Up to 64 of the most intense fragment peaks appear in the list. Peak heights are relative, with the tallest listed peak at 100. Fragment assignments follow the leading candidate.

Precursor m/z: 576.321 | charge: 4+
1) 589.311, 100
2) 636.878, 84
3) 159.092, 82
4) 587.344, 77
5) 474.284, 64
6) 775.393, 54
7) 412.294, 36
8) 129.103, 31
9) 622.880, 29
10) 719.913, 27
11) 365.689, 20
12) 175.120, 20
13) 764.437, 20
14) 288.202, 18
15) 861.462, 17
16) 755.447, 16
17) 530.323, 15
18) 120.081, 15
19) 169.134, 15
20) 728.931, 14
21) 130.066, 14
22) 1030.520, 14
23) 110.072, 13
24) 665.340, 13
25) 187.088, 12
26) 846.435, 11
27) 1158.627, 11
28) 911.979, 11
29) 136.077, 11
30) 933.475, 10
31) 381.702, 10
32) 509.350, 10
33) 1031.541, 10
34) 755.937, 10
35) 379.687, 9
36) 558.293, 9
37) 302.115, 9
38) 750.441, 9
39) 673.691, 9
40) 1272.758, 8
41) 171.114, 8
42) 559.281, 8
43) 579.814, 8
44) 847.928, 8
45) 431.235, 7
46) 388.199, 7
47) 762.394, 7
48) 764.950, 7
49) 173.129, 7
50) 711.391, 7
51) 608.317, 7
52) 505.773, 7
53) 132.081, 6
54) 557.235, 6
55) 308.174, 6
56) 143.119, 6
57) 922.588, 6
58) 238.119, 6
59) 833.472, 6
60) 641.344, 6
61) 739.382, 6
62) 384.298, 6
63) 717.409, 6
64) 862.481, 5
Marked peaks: 175.120 = y1 +R | 288.202 = y2 +L | 474.284 = y3 +W | 589.311 = y4 +D | 775.393 = y5 +W | 388.199 = y5++ | 846.435 = y6 +A | 933.475 = y7 +S | 1030.520 = y8 +P | 847.928 = y15++ | 412.294 = b4 | 509.350 = b5 +P | 922.588 = b10 | 530.323 = b11++ +H | 587.344 = b12++ +N | 1272.758 = b13 +V | 636.878 = b13++ | 728.931 = b15++ +PS | 764.437 = b16++ +A | 379.687 = y5-NH3++ | 719.913 = b15-H2O++ | 755.447 = b16-H2O++ | 755.937 = b16-NH3++ | 384.298 = a4 | 143.119 = internal LG-CO | 171.114 = internal LG | 302.115 = internal WD | 308.174 = internal GIH | 557.235 = internal PSAWD | 110.072 = immonium H | 159.092 = immonium W
Candidate sequences:
- KLGLPVGSGIHNVPSAWDWLR [almost certain]
Mods: none
Elemental formula: C107H164N30O27
Monoisotopic mass: 2301.2382 Da
Bonds covered: 14 of 20
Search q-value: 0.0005
Protein: Tetrahydromethanopterin S-methyltransferase subunit H (mtrH, Q6LWY7)
Organism: Methanococcus maripaludis
Measured neutral mass: 2301.255 Da
Termini: one end was not made by the enzyme
Stretches of unproven order: K1-L4, G7-I10

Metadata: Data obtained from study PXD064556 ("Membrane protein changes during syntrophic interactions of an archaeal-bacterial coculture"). The study's record names Nitratidesulfovibrio vulgaris str. Hildenborough and Methanococcus maripaludis S2. Sample conditions: material: whole cells; medium: CCMA medium, anaerobic, 37 °C; time: stationary phase. The digestion used trypsin. Fragment spectra were generated by HCD and measured on Orbitrap Exploris 480.